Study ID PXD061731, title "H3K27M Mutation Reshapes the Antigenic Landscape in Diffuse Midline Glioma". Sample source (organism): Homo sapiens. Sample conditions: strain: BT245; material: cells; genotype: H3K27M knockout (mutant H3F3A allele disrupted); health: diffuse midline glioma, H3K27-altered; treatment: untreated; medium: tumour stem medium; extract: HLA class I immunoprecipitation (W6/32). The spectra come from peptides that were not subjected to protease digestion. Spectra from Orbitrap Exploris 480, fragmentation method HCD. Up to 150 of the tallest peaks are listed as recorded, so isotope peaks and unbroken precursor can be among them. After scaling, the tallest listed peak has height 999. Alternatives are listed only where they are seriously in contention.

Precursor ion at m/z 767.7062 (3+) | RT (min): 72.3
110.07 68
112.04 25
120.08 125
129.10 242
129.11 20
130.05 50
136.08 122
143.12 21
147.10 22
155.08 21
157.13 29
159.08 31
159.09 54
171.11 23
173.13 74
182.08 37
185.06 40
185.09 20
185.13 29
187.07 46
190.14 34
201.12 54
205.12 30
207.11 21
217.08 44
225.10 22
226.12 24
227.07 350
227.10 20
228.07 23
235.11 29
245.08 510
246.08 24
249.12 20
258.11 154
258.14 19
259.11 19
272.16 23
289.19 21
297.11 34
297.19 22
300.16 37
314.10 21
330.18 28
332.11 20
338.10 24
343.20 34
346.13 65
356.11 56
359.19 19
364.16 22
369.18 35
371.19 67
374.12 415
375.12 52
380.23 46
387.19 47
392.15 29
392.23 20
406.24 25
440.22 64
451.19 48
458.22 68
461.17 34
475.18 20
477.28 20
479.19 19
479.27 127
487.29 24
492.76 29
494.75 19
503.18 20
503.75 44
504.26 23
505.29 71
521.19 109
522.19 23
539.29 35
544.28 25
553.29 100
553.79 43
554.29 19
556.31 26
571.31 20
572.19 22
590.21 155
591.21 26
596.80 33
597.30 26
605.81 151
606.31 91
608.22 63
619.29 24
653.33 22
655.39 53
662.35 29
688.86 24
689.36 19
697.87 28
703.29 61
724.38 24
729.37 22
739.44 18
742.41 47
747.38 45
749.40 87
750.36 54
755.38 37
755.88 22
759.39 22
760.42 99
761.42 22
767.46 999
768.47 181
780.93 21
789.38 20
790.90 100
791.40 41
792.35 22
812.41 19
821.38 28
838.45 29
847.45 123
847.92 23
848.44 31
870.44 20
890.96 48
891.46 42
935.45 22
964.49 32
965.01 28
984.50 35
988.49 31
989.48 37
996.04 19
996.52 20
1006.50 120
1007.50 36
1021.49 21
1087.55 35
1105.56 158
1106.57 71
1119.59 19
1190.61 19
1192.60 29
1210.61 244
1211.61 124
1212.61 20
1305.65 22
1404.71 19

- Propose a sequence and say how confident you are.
  (+42.01)-SDEFSLADALPEHSPAKTSAVS (firm, 99%)

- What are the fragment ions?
  245.08 → b(2)
374.12 → b(3)
227.07 → b(2)-H2O
1210.61 → y(12)
590.21 → b(5)-H2O
258.11 → ADA internal
605.81 → y(12)++
120.08 → F immonium
1211.61 → y(12) iso1
847.45 → y(9)
521.19 → b(4)
790.90 → y(16)++
760.42 → y(8)
606.31 → y(12)++ iso1
173.13 → SL-CO internal
110.07 → H immonium
371.19 → LADA internal
608.22 → b(5)
703.29 → b(6)-H2O
356.11 → b(3)-H2O
201.12 → SL internal
375.12 → b(3) iso1
130.05 → b(1)
451.19 → PEHS internal
890.96 → y(18)++
742.41 → y(8)-H2O
387.19 → SLAD internal
187.07 → AD internal
217.08 → a(2)
891.46 → y(18)++ iso1
791.40 → y(16)++ iso1
755.38 → y(15)++
300.16 → LAD internal
984.50 → y(10)
596.80 → y(12)-H2O++
964.49 → y(19)++
848.44 → y(9) iso1
159.08 → SA internal
205.12 → y(2)
157.13 → LA-CO internal
1192.60 → y(12)-H2O
235.11 → FS internal
392.15 → DEF internal
492.76 → y(10)++
662.35 → y(13)++
185.13 → LA internal
697.87 → y(14)++
591.21 → b(5)-H2O iso1
556.31 → PAKTSA internal
597.30 → y(12)-H2O++ iso1
246.08 → b(2) iso1
688.86 → y(14)-H2O++
619.29 → PEHSPA internal
522.19 → b(4) iso1
171.11 → AV internal
228.07 → b(2)-H2O iso1
272.16 → SLA internal
297.19 → PAK internal
225.10 → HS internal
755.88 → y(15)++ iso1
364.16 → PEH internal
143.12 → AV-CO internal
207.11 → FS-CO internal
1212.61 → y(12) iso2
503.18 → b(4)-H2O
185.09 → SP internal
689.36 → y(14)-H2O++ iso1
359.19 → TSAV internal
259.11 → ADA internal iso1
258.14 → y(3)-H2O

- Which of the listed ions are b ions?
  b1, b2, b3, b4 and b5.

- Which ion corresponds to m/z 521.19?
  The ion observed at m/z 521.19 is b(4). It represents the first 4 residues (SDEF), charge 1+.